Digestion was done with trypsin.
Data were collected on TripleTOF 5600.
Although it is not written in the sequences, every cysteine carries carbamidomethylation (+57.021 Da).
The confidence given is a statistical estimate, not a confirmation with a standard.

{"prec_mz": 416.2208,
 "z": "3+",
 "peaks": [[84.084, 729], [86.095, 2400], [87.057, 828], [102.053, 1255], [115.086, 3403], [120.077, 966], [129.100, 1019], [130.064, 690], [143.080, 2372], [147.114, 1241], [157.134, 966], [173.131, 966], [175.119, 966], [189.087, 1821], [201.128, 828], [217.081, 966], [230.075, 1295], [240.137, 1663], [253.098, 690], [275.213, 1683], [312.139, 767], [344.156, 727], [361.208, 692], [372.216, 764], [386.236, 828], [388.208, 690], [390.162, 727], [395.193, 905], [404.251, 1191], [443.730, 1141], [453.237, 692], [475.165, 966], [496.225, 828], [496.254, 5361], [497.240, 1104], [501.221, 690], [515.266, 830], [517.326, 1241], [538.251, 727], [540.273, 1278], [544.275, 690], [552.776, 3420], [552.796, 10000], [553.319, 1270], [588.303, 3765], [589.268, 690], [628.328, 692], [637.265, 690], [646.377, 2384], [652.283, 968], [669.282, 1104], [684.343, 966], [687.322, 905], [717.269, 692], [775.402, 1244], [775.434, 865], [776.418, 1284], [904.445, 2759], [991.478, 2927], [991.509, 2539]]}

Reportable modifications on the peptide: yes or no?
Modifications to report: none.

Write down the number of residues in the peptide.
The peptide has 11 residues.

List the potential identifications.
{"AALSEEELEKK": 0.99}

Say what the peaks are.
86.095 Imm-L/I | 115.086 a2 | 143.080 b2 | 147.114 y1 | 189.087 SE-CO internal | 217.081 SE internal | 386.236 y3-H2O | 388.208 y6^2 | 404.251 y3 | 443.730 y7-H2O^2 | 475.165 SEEE internal | 496.254 y8^2 | 501.221 EEEL internal | 517.326 y4 | 544.275 y9-NH3^2 | 552.796 y9^2 | 588.303 y10^2 | 646.377 y5 | 775.434 y6 | 904.445 y7 | 991.509 y8

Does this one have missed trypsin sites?
Yes, 1; the enzyme did not cut after K10.

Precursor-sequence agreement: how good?
With a calculated m/z of 416.2224, the error comes to -3.7 ppm.